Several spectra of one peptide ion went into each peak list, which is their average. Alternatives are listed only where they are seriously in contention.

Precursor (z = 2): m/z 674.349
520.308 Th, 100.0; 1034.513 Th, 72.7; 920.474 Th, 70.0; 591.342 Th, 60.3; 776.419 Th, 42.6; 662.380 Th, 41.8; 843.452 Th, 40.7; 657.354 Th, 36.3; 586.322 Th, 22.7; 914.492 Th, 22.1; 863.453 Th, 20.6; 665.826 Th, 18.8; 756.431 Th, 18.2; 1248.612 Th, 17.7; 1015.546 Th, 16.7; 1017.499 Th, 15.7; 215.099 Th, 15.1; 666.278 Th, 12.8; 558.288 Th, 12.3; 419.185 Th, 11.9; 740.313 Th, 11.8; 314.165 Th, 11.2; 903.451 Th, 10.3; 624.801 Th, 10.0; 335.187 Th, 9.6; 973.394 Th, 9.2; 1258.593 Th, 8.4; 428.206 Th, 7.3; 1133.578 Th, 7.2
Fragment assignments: y4 = 520.308; y5 = 591.342; y6 = 662.380; y7 = 776.419; y8 = 863.453; y9 = 920.474; y10 = 1034.513; y11 = 1133.578; y12 = 1248.612; y12^2 = 624.801; b2 = 215.099; b3 = 314.165; b4 = 428.206; y9-NH3 = 903.451; y10-NH3 = 1017.499; y11-H2O^2 = 558.288; b8-NH3 = 740.313; prec-NH3^2 = 665.826
Putative peptide: VDVNGSNAAPIYK
Reliability: very high, 99%
Competing matches: -
Mods: none | Elemental formula: C59H94N16O20 | Intensity explained: 72% | Backbone bonds with an ion: 9 of 12

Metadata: Material from Zea mays was analysed. Dissociation method: CID.